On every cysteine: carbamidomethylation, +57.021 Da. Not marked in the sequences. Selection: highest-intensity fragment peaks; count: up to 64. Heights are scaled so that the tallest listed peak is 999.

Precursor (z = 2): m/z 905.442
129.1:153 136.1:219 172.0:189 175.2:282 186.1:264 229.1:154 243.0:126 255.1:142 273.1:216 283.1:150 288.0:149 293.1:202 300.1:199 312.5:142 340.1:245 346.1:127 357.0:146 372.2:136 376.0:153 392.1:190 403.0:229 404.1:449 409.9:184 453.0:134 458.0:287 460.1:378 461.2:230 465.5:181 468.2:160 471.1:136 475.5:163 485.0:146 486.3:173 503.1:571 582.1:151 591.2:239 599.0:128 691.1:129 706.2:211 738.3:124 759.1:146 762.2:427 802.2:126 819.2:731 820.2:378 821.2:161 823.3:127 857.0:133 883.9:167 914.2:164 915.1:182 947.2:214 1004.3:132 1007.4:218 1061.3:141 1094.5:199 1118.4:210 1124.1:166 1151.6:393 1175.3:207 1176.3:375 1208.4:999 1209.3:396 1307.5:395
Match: MSGQVVGGSSGTASTAGTVR
Reliability: 99%
Calculated monoisotopic mass: 1808.8687 Da; Explained intensity: 35%; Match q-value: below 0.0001; Precursor neutral mass: 1808.869 Da; Order taken from the database: M1-Q4, S10-G11, S14-V19
Annotated peaks: 175.2 = y1; 357.0 = y3-H2O; 376.0 = a4; 404.1 = b4; 486.3 = y5-NH3 or b5-NH3; 503.1 = y5 or b5; 691.1 = y7; 762.2 = y8; 947.2 = b11; 1007.4 = y11; 1094.5 = y12; 1151.6 = y13; 1208.4 = y14; 1209.3 = y14 iso1; 1307.5 = y15

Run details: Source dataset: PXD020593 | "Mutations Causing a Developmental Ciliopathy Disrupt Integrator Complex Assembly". Species listed for the study: Drosophila melanogaster and Homo sapiens. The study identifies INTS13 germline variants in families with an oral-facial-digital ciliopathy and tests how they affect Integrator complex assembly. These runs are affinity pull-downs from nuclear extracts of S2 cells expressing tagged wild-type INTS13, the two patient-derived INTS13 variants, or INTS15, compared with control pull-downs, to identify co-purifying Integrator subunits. The sample: strain: S2. Proteins were proteolysed with trypsin. The data come from Orbitrap Fusion. Low-resolution MS/MS; allow 0.5 m/z on fragment masses.